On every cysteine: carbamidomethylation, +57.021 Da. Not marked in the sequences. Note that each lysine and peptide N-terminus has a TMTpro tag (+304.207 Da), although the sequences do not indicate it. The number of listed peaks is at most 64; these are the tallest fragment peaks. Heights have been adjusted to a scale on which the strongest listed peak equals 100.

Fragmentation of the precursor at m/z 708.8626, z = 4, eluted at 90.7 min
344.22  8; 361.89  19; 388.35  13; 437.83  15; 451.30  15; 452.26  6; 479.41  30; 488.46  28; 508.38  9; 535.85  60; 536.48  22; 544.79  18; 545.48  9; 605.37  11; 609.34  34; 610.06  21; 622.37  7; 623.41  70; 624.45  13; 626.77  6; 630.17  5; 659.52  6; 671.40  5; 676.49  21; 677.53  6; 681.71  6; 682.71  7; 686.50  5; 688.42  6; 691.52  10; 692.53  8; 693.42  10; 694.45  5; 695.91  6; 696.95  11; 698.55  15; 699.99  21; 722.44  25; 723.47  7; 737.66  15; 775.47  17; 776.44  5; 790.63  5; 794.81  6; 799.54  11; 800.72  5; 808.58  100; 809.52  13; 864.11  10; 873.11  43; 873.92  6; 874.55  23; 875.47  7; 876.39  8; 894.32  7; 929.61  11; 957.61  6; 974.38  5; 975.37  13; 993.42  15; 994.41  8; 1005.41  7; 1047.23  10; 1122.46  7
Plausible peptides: {"GGGEAVVTLEPCEGADTYVN(+0.98)GK": 0.98}
Mods: deamidation on N20
Molecular formula: C109[13C]14H196N26[15N]4O43S
Calculated mass: 2831.4144 Da
Share of listed intensity explained: 54%
Bond coverage: 11 of 21
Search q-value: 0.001
Protein match: Kinesin-like protein KIF1A (Kif1a, F1M4A4)
Order not fixed by the main ion series: G1-E4, P11-Y18
Identified fragments: 361.89 y4²⁺ | 388.35 b6²⁺ | 451.30 y1 | 452.26 y1 isotope | 488.46 b8²⁺ | 508.38 y2 | 605.37 b4 | 609.34 b10²⁺ | 623.41 y3 | 624.45 y3 isotope | 676.49 b5 | 677.53 b5 isotope | 722.44 y4 | 723.47 y4 isotope | 775.47 b6 | 776.44 b6 isotope | 799.54 y12-H2O²⁺ | 808.58 y12²⁺ | 864.11 y13-H2O²⁺ | 873.11 y13²⁺ | 874.55 b7 | 875.47 b7 isotope | 929.61 y14²⁺ | 957.61 b8-H2O | 1047.23 b18-H2O²⁺

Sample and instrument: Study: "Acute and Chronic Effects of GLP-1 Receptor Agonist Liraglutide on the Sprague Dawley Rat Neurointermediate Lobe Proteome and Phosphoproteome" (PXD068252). Sample source (organism): Rattus norvegicus. Trypsin digestion, TMTpro 16-plex labelling, high pH reversed-phase fractionation (20 fractions), optional TiO2/FeNTA phosphopeptide enrichment, nano-LC-MS/MS on Orbitrap Fusion Lumos. Sample details: material: neurointermediate lobe of pituitary; strain: Sprague Dawley; fraction: 12. The protein sample was treated with trypsin for digestion. The mass spectrometer used was Orbitrap Fusion Lumos, with CID as the fragmentation method. Low-resolution MS/MS; allow 0.5 m/z on fragment masses.